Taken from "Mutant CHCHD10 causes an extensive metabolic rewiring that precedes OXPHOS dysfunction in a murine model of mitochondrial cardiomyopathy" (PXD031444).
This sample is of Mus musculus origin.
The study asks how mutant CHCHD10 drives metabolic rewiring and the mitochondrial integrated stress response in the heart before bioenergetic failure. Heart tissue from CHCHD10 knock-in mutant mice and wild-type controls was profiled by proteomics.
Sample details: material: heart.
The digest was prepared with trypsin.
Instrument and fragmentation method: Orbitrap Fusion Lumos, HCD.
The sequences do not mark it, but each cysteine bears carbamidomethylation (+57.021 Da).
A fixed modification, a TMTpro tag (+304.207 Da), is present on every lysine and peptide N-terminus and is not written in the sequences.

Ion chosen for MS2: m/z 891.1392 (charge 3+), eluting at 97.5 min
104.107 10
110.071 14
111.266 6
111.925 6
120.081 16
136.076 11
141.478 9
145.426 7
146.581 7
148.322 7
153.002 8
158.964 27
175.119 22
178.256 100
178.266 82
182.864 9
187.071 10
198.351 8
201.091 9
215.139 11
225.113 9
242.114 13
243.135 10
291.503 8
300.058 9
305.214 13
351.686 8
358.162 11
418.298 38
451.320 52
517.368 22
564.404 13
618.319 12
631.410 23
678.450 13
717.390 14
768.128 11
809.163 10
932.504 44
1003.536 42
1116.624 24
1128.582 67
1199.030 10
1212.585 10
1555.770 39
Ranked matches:
1. IVNGEDAIPGSWPWQVSLQDR (90%)
Modifications: only the fixed ones; Error: +8.6 ppm; Backbone bonds with an ion: 10 of 20; Source protein: Chymotrypsinogen B (Ctrb1, Q9CR35); Location: 34-54
Fragment annotation: 175.119 y1 | 201.091 y3-NH3²⁺ | 242.114 int PGS | 305.214 whole tag | 418.298 b1 | 517.368 b2 | 618.319 y5 | 631.410 b3 | 717.390 y6 | 932.504 b6 | 1003.536 b7 | 1116.624 b8 | 1128.582 y9 | 1555.770 y13